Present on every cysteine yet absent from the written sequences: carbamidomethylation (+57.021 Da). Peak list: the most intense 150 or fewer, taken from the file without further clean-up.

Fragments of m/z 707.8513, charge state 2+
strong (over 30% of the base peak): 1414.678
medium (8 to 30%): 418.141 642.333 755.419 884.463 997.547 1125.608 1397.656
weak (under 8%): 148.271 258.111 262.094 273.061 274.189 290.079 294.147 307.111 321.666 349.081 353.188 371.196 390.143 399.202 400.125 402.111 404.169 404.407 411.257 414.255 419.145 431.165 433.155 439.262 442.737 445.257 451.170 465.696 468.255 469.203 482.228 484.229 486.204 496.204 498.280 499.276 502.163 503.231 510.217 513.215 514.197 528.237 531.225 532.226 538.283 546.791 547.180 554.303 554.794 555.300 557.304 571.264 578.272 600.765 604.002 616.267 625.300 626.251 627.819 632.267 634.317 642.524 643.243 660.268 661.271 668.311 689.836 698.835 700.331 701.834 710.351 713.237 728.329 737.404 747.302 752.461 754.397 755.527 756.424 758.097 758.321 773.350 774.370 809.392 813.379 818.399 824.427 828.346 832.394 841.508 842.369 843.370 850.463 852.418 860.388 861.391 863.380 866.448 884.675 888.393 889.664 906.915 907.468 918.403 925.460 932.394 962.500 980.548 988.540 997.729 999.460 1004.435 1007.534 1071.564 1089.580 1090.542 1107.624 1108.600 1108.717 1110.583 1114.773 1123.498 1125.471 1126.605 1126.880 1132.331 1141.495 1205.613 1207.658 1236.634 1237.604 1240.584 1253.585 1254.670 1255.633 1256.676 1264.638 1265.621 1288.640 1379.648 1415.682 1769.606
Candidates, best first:
  CEQLEISGSHVR (confidence 0.90)
Modifications: only the fixed ones; Calculated mass: 1413.6671 Da; Share of listed intensity explained: 83%; Backbone bonds with an ion: 9 of 11; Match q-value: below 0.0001; Protein match: Ribosomal protein L13 (AM587_10011751, W2JUG3); Protein positions: 38-49; Neutral mass: 1413.688 Da; Residues whose order the peaks leave open: C1-E2, V11-R12
Peaks accounted for: 1414.678 (prec); 884.463 (y(8)); 642.333 (y(6)); 755.419 (y(7)); 1125.608 (y(10)); 997.547 (y(9)); 418.141 (b(3)); 660.268 (b(5)); 555.300 (y(5)); 531.225 (b(4)); 1415.682 (prec isotope); 698.835 (prec-H2O²⁺); 773.350 (b(6)); 1236.634 (y(11)-H2O); 554.794 (y(10)-NH3²⁺); 498.280 (y(4)); 1004.435 (b(9)); 514.197 (b(4)-NH3); 643.243 (b(5)-NH3); 866.448 (y(8)-H2O); 503.231 (a(4)); 1126.605 (y(10) isotope); 290.079 (b(2)); 860.388 (b(7)); 400.125 (b(3)-H2O); 532.226 (b(4) isotope); 554.303 (y(10)-H2O²⁺); 1141.495 (b(10)); 661.271 (b(5) isotope); 737.404 (y(7)-H2O); 861.391 (b(7) isotope); 513.215 (b(4)-H2O); 371.196 (int EQL); 756.424 (y(7) isotope); 274.189 (y(2)); 442.737 (y(8)²⁺); 258.111 (int EQ); 842.369 (b(7)-H2O); 419.145 (b(3) isotope); 832.394 (a(7)); 499.276 (y(9)²⁺); 390.143 (a(3)); 1123.498 (b(10)-H2O)

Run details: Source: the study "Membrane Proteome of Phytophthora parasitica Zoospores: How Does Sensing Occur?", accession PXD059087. The sample derives from Phytophthora nicotianae. Experimental condition: material: zoospore flagella membrane fraction; time: zoospore stage; medium: V8 liquid medium, then 2% water agar for 7 days, zoospores released in water; extract: membrane-enriched (Mem-PER), SDS-PAGE gel band in-gel tryptic digest. The enzyme used for digestion was trypsin. Mass spectrometer: timsTOF Pro.